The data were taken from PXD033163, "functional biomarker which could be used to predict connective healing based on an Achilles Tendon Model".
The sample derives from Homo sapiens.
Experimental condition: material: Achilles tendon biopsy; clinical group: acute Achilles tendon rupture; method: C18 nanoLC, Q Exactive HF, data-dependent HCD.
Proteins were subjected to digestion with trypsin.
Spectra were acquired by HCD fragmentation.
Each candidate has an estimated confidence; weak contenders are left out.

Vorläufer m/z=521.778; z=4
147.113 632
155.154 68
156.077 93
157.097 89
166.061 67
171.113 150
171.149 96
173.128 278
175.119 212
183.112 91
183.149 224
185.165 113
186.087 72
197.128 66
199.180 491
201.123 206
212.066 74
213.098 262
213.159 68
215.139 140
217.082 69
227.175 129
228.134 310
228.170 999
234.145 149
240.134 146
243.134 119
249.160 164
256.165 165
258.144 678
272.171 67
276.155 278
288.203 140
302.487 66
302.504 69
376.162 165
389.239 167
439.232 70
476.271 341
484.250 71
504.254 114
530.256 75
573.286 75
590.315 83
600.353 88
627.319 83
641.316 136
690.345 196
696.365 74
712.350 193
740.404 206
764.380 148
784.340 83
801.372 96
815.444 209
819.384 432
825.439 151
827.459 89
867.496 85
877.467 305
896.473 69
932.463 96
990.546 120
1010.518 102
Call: INNRLEHLYLNNNSIEK (firm)
Mods: none
Monoisotopic mass: 2083.0811 Da
Intensity explained: 30%
Taxon: Homo sapiens
Termini: one end was not made by the enzyme
Assignments:
y_1: 147.113
b_2: 228.134
y_2-H2O: 258.144
y_2: 276.155
y_3: 389.239
b_7²⁺: 439.232
y_4: 476.271
y_5-NH3: 573.286
y_5: 590.315
b_6: 740.404
y_7-NH3: 801.372
b_7: 877.467
b_8: 990.546